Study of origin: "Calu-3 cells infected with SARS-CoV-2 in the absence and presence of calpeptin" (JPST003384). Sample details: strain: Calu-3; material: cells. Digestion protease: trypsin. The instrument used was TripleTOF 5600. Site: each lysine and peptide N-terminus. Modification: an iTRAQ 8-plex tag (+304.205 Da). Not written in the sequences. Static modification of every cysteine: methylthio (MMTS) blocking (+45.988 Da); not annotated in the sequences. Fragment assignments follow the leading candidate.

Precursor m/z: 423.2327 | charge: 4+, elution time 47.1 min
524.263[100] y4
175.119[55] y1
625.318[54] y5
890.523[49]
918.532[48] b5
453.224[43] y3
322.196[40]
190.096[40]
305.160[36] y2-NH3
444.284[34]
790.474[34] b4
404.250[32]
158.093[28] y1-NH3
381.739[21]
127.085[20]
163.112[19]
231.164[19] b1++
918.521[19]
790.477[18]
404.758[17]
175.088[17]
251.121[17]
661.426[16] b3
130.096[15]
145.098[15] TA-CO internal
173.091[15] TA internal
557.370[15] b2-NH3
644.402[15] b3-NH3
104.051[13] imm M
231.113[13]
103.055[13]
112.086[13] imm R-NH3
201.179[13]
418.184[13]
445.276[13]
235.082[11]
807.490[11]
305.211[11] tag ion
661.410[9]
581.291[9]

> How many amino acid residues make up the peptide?
Peptide length = 11 residues.

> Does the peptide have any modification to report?
No reportable modification.

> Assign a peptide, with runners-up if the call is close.
RISEQFTAMFR
Confidence: almost certain

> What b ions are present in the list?
b1, b3, b4 and b5.

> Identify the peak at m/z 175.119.
At m/z 175.119 the ion is y1, which denotes the last residue (R), charge 1+.